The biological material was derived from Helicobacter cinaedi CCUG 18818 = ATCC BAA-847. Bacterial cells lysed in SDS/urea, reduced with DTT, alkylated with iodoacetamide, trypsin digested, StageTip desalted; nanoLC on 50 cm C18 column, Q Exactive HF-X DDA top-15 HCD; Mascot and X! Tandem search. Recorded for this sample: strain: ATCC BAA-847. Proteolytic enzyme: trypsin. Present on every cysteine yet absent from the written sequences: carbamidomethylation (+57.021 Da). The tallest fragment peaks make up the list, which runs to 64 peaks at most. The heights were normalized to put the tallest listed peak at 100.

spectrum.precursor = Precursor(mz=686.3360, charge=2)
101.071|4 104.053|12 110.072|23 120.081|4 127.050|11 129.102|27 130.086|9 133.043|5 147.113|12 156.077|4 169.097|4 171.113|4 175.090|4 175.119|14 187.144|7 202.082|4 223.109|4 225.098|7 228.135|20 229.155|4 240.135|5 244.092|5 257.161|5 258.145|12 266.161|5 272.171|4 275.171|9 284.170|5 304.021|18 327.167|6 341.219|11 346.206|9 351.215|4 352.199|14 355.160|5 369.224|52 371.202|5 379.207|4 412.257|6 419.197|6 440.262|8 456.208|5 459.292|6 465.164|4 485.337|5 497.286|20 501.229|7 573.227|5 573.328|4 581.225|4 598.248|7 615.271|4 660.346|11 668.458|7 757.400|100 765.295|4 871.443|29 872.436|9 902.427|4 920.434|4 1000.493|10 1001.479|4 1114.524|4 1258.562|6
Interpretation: LGSNENPYGAPPR
Est. probability: 99%
Modified residues: none; Molecular formula: C59H90N18O20; Bond coverage: 11 of 12; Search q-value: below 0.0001; Protein's organism: Helicobacter cinaedi; Residues the ladder does not order: L1-G2
Peak labels:
101.071|4[?] 104.053|12[?] 110.072|23[?] 120.081|4[?] 127.050|11[?] 129.102|27[?] 130.086|9[?] 133.043|5[?] 147.113|12[?] 156.077|4[?] 169.097|4[internal AP] 171.113|4[b2] 175.090|4[?] 175.119|14[y1] 187.144|7[?] 202.082|4[internal SN] 223.109|4[?] 225.098|7[?] 228.135|20[?] 229.155|4[?] 240.135|5[b3-H2O] 244.092|5[internal NE] 257.161|5[?] 258.145|12[b3] 266.161|5[?] 272.171|4[y2] 275.171|9[?] 284.170|5[?] 304.021|18[?] 327.167|6[?] 341.219|11[?] 346.206|9[?] 351.215|4[y3-H2O] 352.199|14[y3-NH3] 355.160|5[b4-NH3] 369.224|52[y3] 371.202|5[?] 379.207|4[y7^2] 412.257|6[?] 419.197|6[?] 440.262|8[y4] 456.208|5[?] 459.292|6[?] 465.164|4[?] 485.337|5[?] 497.286|20[y5] 501.229|7[b5] 573.227|5[?] 573.328|4[?] 581.225|4[?] 598.248|7[b6-NH3] 615.271|4[b6] 660.346|11[y6] 668.458|7[?] 757.400|100[y7] 765.295|4[?] 871.443|29[y8] 872.436|9[?] 902.427|4[?] 920.434|4[?] 1000.493|10[y9] 1001.479|4[?] 1114.524|4[y10] 1258.562|6[?]